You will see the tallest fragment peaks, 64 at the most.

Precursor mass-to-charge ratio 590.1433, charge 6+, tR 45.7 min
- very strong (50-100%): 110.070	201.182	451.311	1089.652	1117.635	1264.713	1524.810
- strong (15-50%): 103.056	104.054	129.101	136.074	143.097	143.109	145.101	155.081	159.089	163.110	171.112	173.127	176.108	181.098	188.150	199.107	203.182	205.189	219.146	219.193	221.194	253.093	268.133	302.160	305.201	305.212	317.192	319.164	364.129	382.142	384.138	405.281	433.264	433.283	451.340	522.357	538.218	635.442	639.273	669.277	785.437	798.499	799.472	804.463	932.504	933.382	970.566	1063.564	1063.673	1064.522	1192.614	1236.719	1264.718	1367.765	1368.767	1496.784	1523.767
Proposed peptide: [+304.2054]-QVQRPGFFMEPTVFTGVEDHMYLAK[+304.2054]
How sure: high
Mods: an iTRAQ 8-plex tag on the N-terminus and an iTRAQ 8-plex tag on K25; Backbone bonds with an ion: 9 of 24; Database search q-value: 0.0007; Protein match: Mitochondrial 10-formyltetrahydrofolate dehydrogenase (Aldh1l2, Q8K009); Residues: 799-823; Taxon: Mus musculus; Precursor neutral mass: 3534.816 Da
Ion assignments: 104.054 imm(M), 110.070 imm(H), 136.074 imm(Y), 305.212 tag ion, 405.281 a1, 433.264 b1, 451.311 y1, 522.357 y2, 635.442 y3, 798.499 y4, 799.472 b4-NH3, 970.566 b6, 1117.635 b7, 1264.713 b8, 1496.784 a10, 1524.810 b10

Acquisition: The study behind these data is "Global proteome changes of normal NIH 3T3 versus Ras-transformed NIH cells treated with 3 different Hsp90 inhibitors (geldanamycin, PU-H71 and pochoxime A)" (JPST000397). Biological source: Mus musculus. Digestion: trypsin. The peptides were measured on TripleTOF 5600.